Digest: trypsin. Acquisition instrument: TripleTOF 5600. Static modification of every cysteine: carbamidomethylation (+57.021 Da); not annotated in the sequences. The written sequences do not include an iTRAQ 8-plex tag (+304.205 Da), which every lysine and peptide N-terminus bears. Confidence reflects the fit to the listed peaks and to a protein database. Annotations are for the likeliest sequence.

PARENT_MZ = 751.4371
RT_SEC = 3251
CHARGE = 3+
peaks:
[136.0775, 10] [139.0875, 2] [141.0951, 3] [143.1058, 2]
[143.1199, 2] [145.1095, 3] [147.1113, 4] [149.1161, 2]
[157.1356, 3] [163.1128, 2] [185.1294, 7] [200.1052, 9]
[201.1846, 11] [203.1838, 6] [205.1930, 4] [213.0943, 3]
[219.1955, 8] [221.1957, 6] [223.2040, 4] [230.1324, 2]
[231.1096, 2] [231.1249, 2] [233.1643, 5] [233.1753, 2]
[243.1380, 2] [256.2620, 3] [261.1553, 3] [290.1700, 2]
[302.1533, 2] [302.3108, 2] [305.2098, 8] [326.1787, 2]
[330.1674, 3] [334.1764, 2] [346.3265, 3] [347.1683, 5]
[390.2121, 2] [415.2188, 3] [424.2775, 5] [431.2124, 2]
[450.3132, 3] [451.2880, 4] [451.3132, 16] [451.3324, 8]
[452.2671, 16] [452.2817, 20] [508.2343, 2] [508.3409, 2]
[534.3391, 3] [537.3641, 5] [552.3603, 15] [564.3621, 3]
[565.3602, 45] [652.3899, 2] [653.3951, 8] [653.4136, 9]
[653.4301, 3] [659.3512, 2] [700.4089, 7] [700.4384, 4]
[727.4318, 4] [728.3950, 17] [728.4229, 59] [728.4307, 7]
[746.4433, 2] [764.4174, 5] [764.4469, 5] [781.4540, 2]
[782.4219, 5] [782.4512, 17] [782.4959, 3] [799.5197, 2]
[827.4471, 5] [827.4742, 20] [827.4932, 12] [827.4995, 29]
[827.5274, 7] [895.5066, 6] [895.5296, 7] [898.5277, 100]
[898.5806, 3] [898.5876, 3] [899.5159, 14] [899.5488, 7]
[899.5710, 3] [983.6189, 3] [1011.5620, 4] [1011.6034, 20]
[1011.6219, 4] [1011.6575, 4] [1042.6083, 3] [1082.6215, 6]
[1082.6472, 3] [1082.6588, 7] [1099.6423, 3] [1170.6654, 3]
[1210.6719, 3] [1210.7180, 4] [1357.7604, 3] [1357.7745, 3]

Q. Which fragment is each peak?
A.
451.3132	y1 +K
552.3603	y2 +T
653.4136	y3 +T
782.4512	y4 +E
895.5296	y5 +I
1042.6083	y6 +F
1170.6654	y7 +Q
452.2817	b1 +F
565.3602	b2 +I
728.4307	b3 +Y
827.4995	b4 +V
898.5277	b5 +A
1011.6219	b6 +I
1082.6588	b7 +A
1210.7180	b8 +Q
1357.7745	b9 +F
764.4469	y4-H2O
537.3641	a2
700.4384	a3
983.6189	a6
185.1294	internal AI
334.1764	internal YVA
347.1683	internal AQF
136.0775	Y immonium
305.2098	cleaved tag

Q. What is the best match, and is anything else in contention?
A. FIYVAIAQFIETTK - near certain

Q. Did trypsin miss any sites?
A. None were missed.

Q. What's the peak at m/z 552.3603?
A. Assignment for m/z 552.3603: y2, i.e. the last 2 residues (TK), charge 1+.